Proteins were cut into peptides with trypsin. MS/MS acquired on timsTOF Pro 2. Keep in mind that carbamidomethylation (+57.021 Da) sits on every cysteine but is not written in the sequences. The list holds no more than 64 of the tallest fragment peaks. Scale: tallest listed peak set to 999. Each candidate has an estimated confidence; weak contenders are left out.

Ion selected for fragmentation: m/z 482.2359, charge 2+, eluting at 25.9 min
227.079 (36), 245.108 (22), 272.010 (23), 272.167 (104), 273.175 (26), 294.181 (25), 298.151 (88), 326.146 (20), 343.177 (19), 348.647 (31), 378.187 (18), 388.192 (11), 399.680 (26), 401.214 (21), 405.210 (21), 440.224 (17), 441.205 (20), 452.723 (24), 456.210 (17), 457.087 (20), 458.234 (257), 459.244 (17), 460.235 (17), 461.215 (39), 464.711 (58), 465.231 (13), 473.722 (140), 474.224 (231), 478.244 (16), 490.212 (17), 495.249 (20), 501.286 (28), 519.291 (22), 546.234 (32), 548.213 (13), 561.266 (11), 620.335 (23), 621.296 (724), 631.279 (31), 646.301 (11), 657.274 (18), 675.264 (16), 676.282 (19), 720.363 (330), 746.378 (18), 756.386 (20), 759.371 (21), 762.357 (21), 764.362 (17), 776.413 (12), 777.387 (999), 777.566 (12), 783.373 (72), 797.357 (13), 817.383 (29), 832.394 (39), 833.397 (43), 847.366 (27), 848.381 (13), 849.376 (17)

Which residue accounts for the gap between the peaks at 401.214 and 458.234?
Gap 57.020: glycine (G), residue mass 57.021.

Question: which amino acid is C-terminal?
R, arginine.

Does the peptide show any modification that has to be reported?
Nope.

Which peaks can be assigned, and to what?
272.167 [y2]; 401.214 [y3]; 458.234 [y4]; 621.296 [y5]; 720.363 [y6]; 777.387 [y7]; 343.177 [b3]; 440.224 [y4-H2O]; 441.205 [y4-NH3]; 759.371 [y7-H2O]; 473.722 [p-NH3²⁺]

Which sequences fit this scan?
WGVYGEPR (99%)

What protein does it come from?
Head-to-tail stopper (16, Q9B0A5), residues 101 to 108.